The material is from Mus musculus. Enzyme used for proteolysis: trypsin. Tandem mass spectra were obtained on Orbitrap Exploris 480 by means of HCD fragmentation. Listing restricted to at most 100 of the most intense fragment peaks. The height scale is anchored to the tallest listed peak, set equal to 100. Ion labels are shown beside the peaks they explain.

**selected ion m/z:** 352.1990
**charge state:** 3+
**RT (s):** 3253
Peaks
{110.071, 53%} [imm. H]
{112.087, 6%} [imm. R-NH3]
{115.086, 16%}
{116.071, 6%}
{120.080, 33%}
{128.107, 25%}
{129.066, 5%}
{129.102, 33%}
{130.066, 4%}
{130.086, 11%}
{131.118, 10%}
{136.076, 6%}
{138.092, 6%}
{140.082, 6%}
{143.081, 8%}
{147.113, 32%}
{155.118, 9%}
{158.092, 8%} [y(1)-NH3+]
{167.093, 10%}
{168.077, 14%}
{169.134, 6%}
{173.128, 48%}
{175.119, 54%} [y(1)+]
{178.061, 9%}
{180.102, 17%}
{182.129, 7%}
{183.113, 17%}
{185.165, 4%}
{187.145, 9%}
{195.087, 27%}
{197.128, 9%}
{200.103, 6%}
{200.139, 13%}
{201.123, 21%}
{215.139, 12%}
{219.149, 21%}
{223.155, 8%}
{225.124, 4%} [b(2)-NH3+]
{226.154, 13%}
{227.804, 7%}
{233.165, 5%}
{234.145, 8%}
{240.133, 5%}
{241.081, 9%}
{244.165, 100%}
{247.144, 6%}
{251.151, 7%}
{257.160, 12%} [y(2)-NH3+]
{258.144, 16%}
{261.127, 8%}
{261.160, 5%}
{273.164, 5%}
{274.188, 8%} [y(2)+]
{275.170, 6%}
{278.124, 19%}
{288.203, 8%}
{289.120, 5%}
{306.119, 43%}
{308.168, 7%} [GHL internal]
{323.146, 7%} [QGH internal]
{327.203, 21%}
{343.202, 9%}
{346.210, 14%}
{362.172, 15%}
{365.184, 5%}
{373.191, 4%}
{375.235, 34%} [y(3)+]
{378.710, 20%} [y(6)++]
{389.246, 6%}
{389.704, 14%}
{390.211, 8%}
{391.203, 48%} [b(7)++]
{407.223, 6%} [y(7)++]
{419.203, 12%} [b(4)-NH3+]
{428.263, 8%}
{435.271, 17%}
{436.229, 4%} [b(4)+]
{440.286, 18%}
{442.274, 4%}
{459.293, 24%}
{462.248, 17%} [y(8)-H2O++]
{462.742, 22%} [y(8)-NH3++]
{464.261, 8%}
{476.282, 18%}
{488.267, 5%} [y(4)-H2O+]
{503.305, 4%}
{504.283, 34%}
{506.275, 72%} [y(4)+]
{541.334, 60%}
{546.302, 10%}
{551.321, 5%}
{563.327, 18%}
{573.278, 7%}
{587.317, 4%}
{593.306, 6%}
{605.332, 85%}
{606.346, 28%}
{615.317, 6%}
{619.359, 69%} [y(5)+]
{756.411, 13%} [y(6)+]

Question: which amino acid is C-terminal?
Arginine, R.

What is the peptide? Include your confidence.
LQGHLMTVR
Match probability: 0.99
Also possible: none close

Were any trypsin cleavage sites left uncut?
The peptide contains none.

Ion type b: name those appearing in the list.
b4 and b7.

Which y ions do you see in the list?
y1, y2, y3, y4, y5, y6 and y7.